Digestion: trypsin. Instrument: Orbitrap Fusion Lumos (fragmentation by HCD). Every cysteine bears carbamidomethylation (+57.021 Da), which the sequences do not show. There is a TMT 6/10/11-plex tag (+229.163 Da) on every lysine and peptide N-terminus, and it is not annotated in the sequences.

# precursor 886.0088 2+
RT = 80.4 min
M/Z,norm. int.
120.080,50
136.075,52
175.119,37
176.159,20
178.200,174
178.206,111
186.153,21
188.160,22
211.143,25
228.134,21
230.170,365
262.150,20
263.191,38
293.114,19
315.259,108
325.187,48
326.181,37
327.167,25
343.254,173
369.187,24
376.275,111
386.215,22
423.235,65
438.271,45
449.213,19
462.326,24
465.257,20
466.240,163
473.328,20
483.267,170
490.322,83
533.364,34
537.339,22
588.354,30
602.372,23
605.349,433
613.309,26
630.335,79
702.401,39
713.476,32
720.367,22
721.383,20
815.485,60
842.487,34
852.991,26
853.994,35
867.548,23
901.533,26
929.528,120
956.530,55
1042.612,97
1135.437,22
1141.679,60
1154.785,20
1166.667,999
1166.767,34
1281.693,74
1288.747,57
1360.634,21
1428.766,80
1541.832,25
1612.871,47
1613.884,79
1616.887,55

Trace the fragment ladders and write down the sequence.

The neutral mass is 1770.003 Da for the 2+ precursor at m/z 886.0088.

Stepping through the y ions from the C-terminus, beginning from water plus a proton (19.018):
y1 175.119: +156.101 = R
y? 386.215: +211.096 = perhaps N + P (order unknown)
y? 483.267: +97.052 = P
y? 630.335: +147.068 = F
y? 842.487: +212.152 = perhaps L/I + V (order unknown)
y? 956.530: +114.043 = N
y? 1166.667: +210.137 = perhaps L/I + P (order unknown)
y? 1281.693: +115.026 = D
y? 1428.766: +147.073 = F
From the final y ion to the full peptide (MH+): 342.24 = L/I with the terminal +229.16

Take a proton (1.007) as the start and read the b series from the N-terminus:
b1 343.254: +342.247 = L/I with the terminal +229.16
b2 490.322: +147.068 = F
b3 605.349: +115.027 = D
b4 702.401: +97.052 = P
b5 815.485: +113.084 = L/I
b6 929.528: +114.043 = N
b7 1042.612: +113.084 = L/I
b8 1141.679: +99.067 = V
b9 1288.747: +147.068 = F

Together the steps give LFDPLNLVFP<211.096>R, with each open stretch written as its mass. L = Leu or Ile.

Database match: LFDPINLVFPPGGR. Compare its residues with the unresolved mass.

211.096: PGG, 211.096 by calculation
Calculated mass 1770.003 Da; observed 1770.003 Da.

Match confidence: 99%
Ion assignments:
ion	m/z
y11	1166.67
b3	605.35
intact tag	230.17
b1	343.25
y5	483.27
y5-NH3	466.24
b6	929.53
a1	315.26
b7	1042.61
b2	490.32
y13	1428.77
y6	630.34
y12	1281.69
b8	1141.68
b5	815.49
b9	1288.75
y9	956.53
F immonium	120.08
PIN internal	325.19
PINL internal	438.27
b4	702.40
y1	175.12
y8	842.49
a6	901.53
y6-NH3	613.31
PI internal	211.14
y4-NH3	369.19
a2	462.33
PINLV internal	537.34
y4	386.22
IN internal	228.13